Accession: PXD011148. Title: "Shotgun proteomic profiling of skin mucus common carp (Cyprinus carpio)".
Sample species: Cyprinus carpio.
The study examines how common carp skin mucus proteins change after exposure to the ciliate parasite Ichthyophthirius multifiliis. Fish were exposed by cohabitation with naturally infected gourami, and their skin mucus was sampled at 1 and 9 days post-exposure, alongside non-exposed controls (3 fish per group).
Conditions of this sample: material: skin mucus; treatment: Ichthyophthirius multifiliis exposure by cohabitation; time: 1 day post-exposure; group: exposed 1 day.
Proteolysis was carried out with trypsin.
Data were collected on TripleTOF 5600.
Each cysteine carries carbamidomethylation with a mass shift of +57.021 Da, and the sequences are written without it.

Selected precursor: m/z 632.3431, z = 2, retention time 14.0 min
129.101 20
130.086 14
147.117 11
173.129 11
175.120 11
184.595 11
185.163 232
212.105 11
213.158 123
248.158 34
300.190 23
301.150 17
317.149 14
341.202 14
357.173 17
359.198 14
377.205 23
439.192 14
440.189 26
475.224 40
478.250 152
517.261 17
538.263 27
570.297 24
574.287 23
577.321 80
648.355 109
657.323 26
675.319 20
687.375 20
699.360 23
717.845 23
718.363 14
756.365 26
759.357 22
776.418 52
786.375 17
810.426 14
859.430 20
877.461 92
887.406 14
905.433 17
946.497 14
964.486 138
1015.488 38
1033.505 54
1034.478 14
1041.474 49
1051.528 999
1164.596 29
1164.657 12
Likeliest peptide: VISSTQAVTETK
ID confidence: very strong, 99%
Runners-up: n/a
Chemical formula: C53H94N14O21 | Mass error: -0.1 ppm | Bonds covered: 10 of 11 | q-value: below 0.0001 | Observed mass: 1262.672 Da
Labelled peaks:
129.101	y1-H2O
130.086	y1-NH3
185.163	a2
213.158	b2
248.158	y2
300.190	b3
301.150	internal TQA
359.198	y3-H2O
377.205	y3
478.250	y4
517.261	y10-H2O++
574.287	y11-NH3++
577.321	y5
648.355	y6
687.375	b7
776.418	y7
877.461	y8
946.497	y9-H2O
964.486	y9
1033.505	y10-H2O
1051.528	y10
1164.596	y11